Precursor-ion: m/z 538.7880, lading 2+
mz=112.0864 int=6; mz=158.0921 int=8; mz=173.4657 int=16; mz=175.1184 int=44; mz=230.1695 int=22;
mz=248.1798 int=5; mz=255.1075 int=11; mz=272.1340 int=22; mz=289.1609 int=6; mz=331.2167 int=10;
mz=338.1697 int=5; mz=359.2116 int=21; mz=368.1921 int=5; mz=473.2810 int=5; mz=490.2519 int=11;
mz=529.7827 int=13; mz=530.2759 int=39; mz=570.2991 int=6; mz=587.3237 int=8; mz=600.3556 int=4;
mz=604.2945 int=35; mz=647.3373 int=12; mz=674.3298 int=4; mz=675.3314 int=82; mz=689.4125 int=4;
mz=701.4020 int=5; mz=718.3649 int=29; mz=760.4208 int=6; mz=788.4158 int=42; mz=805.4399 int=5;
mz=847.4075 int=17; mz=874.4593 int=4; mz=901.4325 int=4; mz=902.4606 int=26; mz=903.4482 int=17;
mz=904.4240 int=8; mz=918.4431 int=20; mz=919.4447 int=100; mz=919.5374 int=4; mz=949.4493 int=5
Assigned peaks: 175.1184 y1, 289.1609 y2, 473.2810 y4, 587.3237 y5, 718.3649 y6, 359.2116 b1, 490.2519 b2, 604.2945 b3, 675.3314 b4, 788.4158 b5, 902.4606 b6, 158.0921 y1-17, 272.1340 y2-17, 570.2991 y5-17, 331.2167 a1, 647.3373 a4, 760.4208 a5, 874.4593 a6, 529.7827 prec-18(2+), 530.2759 prec-17(2+), 112.0864 immonium R-17, 230.1695 intact tag
Best candidate: (+229.16)-EMNALNR
How sure: confident
Intensity explained: 66%; Taxon: Chaetomium thermophilum; Neutral mass: 1075.561 Da; Residues the ladder does not order: none

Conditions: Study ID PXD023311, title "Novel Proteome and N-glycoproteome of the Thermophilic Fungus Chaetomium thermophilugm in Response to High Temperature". Sample: Thermochaetoides thermophila. The protease here was trypsin. Recorded with HCD fragmentation (instrument: Q Exactive Plus).